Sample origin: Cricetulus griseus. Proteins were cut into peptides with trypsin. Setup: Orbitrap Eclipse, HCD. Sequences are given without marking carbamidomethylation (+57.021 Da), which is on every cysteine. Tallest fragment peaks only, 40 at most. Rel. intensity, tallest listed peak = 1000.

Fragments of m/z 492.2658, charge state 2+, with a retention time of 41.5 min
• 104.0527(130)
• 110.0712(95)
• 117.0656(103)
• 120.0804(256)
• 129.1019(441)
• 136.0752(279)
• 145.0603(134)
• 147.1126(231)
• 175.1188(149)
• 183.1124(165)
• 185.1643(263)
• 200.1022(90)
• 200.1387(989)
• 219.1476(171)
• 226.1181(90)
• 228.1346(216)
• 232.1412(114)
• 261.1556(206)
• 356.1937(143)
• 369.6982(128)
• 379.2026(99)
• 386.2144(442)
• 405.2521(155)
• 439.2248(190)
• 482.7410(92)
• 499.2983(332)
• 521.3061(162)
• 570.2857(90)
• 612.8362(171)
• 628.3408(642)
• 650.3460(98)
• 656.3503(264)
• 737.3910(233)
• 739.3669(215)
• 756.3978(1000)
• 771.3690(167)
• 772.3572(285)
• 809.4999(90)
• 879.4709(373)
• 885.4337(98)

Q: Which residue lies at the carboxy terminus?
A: Arginine (R).

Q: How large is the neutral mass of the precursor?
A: 982.517 Da, which is the difference m/z − 1.00728 multiplied by 2.

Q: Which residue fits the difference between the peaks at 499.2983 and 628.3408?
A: The difference is 129.0425, which corresponds to glutamate (E), residue mass 129.0426.

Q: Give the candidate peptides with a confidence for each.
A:
1. NLQEIGGPR [confident]

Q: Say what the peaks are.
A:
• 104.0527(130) [n/a]
• 110.0712(95) [n/a]
• 117.0656(103) [n/a]
• 120.0804(256) [n/a]
• 129.1019(441) [n/a]
• 136.0752(279) [n/a]
• 145.0603(134) [n/a]
• 147.1126(231) [n/a]
• 175.1188(149) [y1]
• 183.1124(165) [n/a]
• 185.1643(263) [n/a]
• 200.1022(90) [n/a]
• 200.1387(989) [a2]
• 219.1476(171) [n/a]
• 226.1181(90) [n/a]
• 228.1346(216) [b2]
• 232.1412(114) [n/a]
• 261.1556(206) [n/a]
• 356.1937(143) [b3]
• 369.6982(128) [y7-H2O^2]
• 379.2026(99) [n/a]
• 386.2144(442) [y4]
• 405.2521(155) [n/a]
• 439.2248(190) [n/a]
• 482.7410(92) [n/a]
• 499.2983(332) [y5]
• 521.3061(162) [n/a]
• 570.2857(90) [n/a]
• 612.8362(171) [n/a]
• 628.3408(642) [y6]
• 650.3460(98) [n/a]
• 656.3503(264) [n/a]
• 737.3910(233) [n/a]
• 739.3669(215) [y7-NH3]
• 756.3978(1000) [y7]
• 771.3690(167) [n/a]
• 772.3572(285) [n/a]
• 809.4999(90) [n/a]
• 879.4709(373) [n/a]
• 885.4337(98) [n/a]

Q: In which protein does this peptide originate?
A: Alpha-galactosidase (Gla, A0A8C2QMJ7), residues 357 to 365 (other genes whose proteins hold it: 1).

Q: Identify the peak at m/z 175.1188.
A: m/z 175.1188 corresponds to y1, i.e. the last residue (R), charge 1+.

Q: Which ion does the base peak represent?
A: At m/z 756.3978: y7, corresponding to the last 7 residues (QEIGGPR), charge 1+.